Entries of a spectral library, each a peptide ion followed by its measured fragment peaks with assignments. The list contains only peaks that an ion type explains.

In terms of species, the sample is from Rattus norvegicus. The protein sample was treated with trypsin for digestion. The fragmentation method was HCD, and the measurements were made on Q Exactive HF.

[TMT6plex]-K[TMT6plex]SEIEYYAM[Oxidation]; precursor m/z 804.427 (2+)
136.0760(28) <imm. Y>
166.0536(50) <y1>
173.0925(13) <y2-CH4SO>
230.1706(20) <whole tag>
235.1086(6) <internal-YA>
237.0909(48) <y2>
327.1357(4) <internal-YY>
336.1582(3) <y3-CH4SO>
400.1545(12) <y3>
458.7997(12) <b4^2+>
523.3193(67) <b5^2+>
563.2226(4) <y4>
587.4313(7) <b1>
604.8516(100) <b6^2+>
686.3836(77) <b7^2+>
721.9025(53) <b8^2+>
772.4261(75) <p-CH4SO^2+>
795.4269(8) <p-H2O^2+>
795.9128(9) <p-NH3^2+>
916.5959(10) <b4>
1017.6314(4) <a5>
1045.6357(28) <b5>
1180.6962(7) <a6>
1208.6976(24) <b6>
1371.7528(13) <b7>
Probability: 0.99

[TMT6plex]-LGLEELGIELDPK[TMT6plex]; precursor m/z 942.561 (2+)
230.1707(15) <whole tag>
315.2595(2) <a1>
343.2535(4) <b1>
376.2765(8) <y1>
400.2745(2) <b2>
473.3293(100) <y2>
513.3587(3) <b3>
588.3530(2) <y3>
642.4067(4) <b4>
701.4373(2) <y4>
771.4498(7) <b5>
884.5294(5) <b6>
934.0503(1) <p-NH3^2+>
1000.5795(3) <y7>
1054.6287(3) <b8>
1183.6702(3) <b9>
1296.7706(2) <b10>
1411.7913(30) <b11>
Probability: 0.99